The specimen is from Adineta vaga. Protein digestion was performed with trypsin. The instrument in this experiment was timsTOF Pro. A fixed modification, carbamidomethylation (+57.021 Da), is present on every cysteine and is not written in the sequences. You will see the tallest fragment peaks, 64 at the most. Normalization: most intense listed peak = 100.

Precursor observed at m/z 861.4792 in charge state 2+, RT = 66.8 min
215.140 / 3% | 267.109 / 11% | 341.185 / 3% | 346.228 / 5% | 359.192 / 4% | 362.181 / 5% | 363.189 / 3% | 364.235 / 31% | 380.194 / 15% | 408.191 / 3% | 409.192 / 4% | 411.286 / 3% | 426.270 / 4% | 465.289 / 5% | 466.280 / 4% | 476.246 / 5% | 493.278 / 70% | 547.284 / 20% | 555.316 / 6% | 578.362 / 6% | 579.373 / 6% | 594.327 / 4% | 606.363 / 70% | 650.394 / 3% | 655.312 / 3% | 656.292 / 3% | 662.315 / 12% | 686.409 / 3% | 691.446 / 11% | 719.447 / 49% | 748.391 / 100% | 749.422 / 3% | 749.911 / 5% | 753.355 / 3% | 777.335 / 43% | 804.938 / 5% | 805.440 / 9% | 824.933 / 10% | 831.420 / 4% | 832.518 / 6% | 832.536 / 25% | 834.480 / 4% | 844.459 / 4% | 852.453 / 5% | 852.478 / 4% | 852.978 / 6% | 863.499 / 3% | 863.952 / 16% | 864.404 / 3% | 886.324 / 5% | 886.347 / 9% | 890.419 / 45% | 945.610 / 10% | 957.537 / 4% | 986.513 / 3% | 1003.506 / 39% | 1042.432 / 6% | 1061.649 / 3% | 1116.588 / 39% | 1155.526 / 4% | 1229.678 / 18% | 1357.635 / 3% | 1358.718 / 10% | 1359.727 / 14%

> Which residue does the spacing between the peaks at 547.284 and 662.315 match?
They sit 115.031 apart, and that matches aspartate (D) (residue mass 115.027).

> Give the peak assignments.
476.246 = y4; 547.284 = y5; 662.315 = y6; 777.335 = y7; 890.419 = y8; 1003.506 = y9; 1116.588 = y10; 1229.678 = y11; 1358.718 = y12; 748.391 = y13(2+); 804.938 = y14(2+); 364.235 = b3; 493.278 = b4; 606.363 = b5; 719.447 = b6; 832.536 = b7; 945.610 = b8; 346.228 = b3-H2O; 691.446 = a6; 852.478 = parent-H2O(2+); 267.109 = int(HE); 362.181 = int(IHE-H2O); 380.194 = int(IHE); 805.440 = y14(2+)+i; 852.978 = parent-H2O(2+)+i; 1359.727 = y12+i

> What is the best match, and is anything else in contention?
LIHEIILLDDASVDR
Certainty: 99%

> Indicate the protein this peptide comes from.
Polypeptide N-acetylgalactosaminyltransferase (EDS130_LOCUS38933, A0A815P1M5, Adineta ricciae), residues 239 to 253 (not unique: other genes encoding it, 6).

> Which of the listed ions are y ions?
y4, y5, y6, y7, y8, y9, y10, y11, y12, y13 and y14.